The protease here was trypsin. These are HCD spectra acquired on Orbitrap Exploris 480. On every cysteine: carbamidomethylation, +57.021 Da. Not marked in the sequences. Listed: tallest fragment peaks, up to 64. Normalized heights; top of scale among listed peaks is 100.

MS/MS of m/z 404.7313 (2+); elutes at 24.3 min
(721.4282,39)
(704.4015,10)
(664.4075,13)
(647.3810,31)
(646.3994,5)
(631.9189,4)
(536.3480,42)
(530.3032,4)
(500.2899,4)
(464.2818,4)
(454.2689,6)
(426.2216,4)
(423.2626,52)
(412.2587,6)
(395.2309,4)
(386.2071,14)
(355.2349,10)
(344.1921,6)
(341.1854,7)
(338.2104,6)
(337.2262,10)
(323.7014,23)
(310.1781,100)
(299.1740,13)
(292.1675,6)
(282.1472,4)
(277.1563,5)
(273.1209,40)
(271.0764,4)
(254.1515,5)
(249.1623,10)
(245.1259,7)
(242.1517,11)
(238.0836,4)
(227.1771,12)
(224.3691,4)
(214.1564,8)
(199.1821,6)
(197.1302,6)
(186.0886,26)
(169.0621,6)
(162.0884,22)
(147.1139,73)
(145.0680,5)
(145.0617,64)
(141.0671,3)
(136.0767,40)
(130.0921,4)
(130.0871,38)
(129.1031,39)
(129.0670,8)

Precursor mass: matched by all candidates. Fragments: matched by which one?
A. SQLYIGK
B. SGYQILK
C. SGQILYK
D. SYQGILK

Candidate C.

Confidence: 99%
Peak assignments:
- 147.1139: y(1)
- 310.1781: y(2)
- 423.2626: y(3)
- 536.3480: y(4)
- 664.4075: y(5)
- 721.4282: y(6)
- 145.0617: b(2)
- 273.1209: b(3)
- 386.2071: b(4)
- 129.1031: y(1)-H2O
- 130.0871: y(1)-NH3
- 292.1675: y(2)-H2O
- 647.3810: y(5)-NH3
- 704.4015: y(6)-NH3
- 245.1259: a(3)
- 186.0886: internal GQ
- 199.1821: internal IL-CO
- 214.1564: internal QI-CO
- 227.1771: internal IL
- 242.1517: internal QI
- 249.1623: internal LY-CO
- 277.1563: internal LY
- 299.1740: internal GQI
- 355.2349: internal QIL
- 412.2587: internal GQIL
- 136.0767: imm Y